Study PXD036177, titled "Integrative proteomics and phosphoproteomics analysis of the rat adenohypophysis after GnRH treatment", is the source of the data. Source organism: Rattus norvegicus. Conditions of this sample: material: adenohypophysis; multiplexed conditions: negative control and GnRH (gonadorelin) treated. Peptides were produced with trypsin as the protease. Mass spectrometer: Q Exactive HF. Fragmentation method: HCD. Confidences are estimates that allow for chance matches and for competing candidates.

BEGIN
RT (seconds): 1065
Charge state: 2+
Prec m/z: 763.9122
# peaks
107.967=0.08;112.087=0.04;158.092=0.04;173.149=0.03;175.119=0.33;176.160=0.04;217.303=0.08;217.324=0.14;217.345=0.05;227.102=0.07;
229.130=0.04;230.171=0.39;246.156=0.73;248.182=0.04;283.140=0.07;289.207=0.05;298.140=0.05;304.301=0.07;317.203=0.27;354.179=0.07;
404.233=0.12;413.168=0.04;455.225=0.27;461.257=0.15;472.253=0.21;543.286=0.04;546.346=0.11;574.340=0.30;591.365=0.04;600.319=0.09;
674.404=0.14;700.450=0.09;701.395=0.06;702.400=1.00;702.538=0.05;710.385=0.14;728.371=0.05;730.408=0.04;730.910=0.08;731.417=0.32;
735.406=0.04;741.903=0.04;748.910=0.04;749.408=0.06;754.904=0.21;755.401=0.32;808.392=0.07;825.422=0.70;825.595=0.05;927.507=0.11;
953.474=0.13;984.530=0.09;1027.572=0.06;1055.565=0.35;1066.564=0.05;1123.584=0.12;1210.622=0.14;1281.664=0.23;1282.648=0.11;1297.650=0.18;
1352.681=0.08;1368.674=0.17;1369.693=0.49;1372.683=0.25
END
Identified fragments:
175.119  y1
246.156  y2
472.253  y4
543.286  y5
600.319  y6
728.371  y7
825.422  y8
953.474  y9
1066.564  y10
1123.584  y11
1210.622  y12
317.203  b1
404.233  b2
461.257  b3
574.340  b4
702.400  b5
927.507  b7
984.530  b8
1055.565  b9
1281.664  b11
1352.681  b12
158.092  y1-NH3
229.130  y2-NH3
455.225  y4-NH3
808.392  y8-NH3
289.207  a1
546.346  a4
674.404  a5
1027.572  a9
754.904  precursor-H2O++
755.401  precursor-NH3++
227.102  int PE
283.140  int PQG
298.140  int APE
354.179  int QPQ
112.087  R-NH3 immonium
230.171  intact tag
Match: (+229.16)-SSGLQPQGAPEAR, 99%
Mods: a TMT 6/10/11-plex tag on the N-terminus
Formula: C61[13C]4H108N19[15N]O22
Error: +3.1 ppm
Protein match: Kinesin family member 13B (Kif13b, A0ABK0LK29)
Precursor neutral mass: 1525.810 Da
Order taken from the database: P10-E11